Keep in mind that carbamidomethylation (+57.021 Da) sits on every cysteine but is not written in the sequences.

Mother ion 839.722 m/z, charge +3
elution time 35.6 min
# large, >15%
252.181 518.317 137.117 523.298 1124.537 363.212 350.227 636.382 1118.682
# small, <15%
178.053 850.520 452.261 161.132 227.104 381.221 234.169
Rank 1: K(+8)AAAPAPEEEM(ox)DECEQALAAEPK(+8)
Confidence: strong, 90%
Formula: C91[13C]12H165N23[15N]4O41S2
Theoretical neutral mass: 2516.1382 Da
Matched intensity: 86%
Bonds covered: 8 of 22
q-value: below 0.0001
Neutral mass: 2516.144 Da
Residues the ladder does not order: K1-A4, P5-A6, P7-E13, C14-A17, P22-K23
Annotated peaks: [(252.181, "y2"), (381.221, "y3"), (452.261, "y4"), (523.298, "y5"), (636.382, "y6"), (1124.537, "y10"), (350.227, "b4"), (518.317, "b6"), (137.117, "y1-H2O"), (234.169, "y2-H2O"), (363.212, "y3-H2O"), (227.104, "int. PE")]

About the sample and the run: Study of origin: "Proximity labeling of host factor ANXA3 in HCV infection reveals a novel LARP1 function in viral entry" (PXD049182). Sample conditions: organism: Homo sapiens; hepatitis C virus; strain: Huh7.5; material: cell lysate streptavidin pull-down; extract: biotinylated proteins, streptavidin enrichment, in-gel trypsin digest. Protease used: trypsin. Data were collected with HCD fragmentation on Q Exactive.